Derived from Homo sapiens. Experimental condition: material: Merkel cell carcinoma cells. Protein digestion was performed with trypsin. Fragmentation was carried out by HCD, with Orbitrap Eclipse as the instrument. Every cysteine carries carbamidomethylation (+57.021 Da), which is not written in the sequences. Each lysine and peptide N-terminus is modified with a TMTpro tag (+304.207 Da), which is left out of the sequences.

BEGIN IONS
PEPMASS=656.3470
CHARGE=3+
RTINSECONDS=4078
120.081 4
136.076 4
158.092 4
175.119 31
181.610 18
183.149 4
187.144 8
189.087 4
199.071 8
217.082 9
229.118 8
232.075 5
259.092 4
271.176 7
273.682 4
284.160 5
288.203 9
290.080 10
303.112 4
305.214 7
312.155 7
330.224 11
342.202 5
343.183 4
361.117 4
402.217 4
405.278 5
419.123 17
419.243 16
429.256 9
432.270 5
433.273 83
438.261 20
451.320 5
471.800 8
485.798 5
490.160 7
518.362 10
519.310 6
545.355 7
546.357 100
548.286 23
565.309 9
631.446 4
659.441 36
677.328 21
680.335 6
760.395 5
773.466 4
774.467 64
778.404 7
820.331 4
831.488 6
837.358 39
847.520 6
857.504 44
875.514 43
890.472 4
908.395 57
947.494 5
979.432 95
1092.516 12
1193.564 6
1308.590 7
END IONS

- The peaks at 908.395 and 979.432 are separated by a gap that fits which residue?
  The gap equals 71.037 and corresponds to alanine (A), which has a residue mass of 71.037.

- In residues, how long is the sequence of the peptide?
  14 residues.

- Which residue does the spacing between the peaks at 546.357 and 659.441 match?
  Observed difference: 113.084. Matching residue: leucine or isoleucine (L/I). Residue mass: 113.084.

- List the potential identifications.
  QLLDTIAACEEMLR (prob. 99%)

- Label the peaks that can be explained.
  175.119 [y1] | 288.203 [y2] | 419.243 [y3] | 548.286 [y4] | 677.328 [y5] | 837.358 [y6] | 908.395 [y7] | 979.432 [y8] | 1092.516 [y9] | 1193.564 [y10] | 1308.590 [y11] | 433.273 [b1] | 546.357 [b2] | 659.441 [b3] | 774.467 [b4] | 875.514 [b5] | 158.092 [y1-NH3] | 271.176 [y2-NH3] | 402.217 [y3-NH3] | 820.331 [y6-NH3] | 857.504 [b5-H2O] | 405.278 [a1] | 518.362 [a2] | 631.446 [a3] | 847.520 [a5] | 189.087 [int DT-CO] | 199.071 [int DT-H2O] | 217.082 [int DT] | 229.118 [int LD] | 232.075 [int AC] | 259.092 [int EE] | 290.080 [int CE] | 303.112 [int AAC] | 342.202 [int LLD] | 361.117 [int ACE] | 419.123 [int CEE] | 490.160 [int ACEE] | 305.214 [cleaved tag]

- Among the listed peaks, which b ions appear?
  b1, b2, b3, b4 and b5.